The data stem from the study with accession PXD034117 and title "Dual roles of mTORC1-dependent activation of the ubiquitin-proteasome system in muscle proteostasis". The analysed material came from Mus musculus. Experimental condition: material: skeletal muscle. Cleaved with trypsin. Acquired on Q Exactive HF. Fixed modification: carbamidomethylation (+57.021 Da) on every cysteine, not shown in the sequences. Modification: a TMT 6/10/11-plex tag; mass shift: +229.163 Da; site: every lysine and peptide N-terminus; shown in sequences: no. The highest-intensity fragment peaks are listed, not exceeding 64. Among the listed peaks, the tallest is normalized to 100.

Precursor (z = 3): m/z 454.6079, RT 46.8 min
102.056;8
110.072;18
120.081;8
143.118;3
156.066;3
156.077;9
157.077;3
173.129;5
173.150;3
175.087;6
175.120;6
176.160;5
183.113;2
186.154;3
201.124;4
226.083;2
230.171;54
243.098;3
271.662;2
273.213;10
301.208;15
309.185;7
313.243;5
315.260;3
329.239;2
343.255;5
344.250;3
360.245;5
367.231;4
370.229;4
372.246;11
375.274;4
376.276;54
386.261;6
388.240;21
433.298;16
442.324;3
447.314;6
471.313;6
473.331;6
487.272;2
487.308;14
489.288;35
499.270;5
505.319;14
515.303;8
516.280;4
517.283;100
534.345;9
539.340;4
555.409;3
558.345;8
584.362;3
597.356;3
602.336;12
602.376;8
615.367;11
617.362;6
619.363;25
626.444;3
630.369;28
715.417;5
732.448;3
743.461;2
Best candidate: ASEILNEK
ID confidence: 0.99
Runners-up: nothing close
PTMs: only the fixed ones
Calculated mass: 1360.7968 Da
Intensity explained: 64%
Taxon: Mus musculus
Measured neutral mass: 1360.802 Da
Order not fixed by the main ion series: none
Ions assigned: 376.276 y1 +K, 505.319 y2 +E, 619.363 y3 +N, 732.448 y4 +L, 301.208 b1 +A, 388.240 b2 +S, 517.283 b3 +E, 630.369 b4 +I, 487.308 y2-18, 602.336 y3-17, 715.417 y4-17, 370.229 b2-18, 499.270 b3-18, 273.213 a1, 360.245 a2, 489.288 a3, 602.376 a4, 102.056 imm E, 230.171 cleaved tag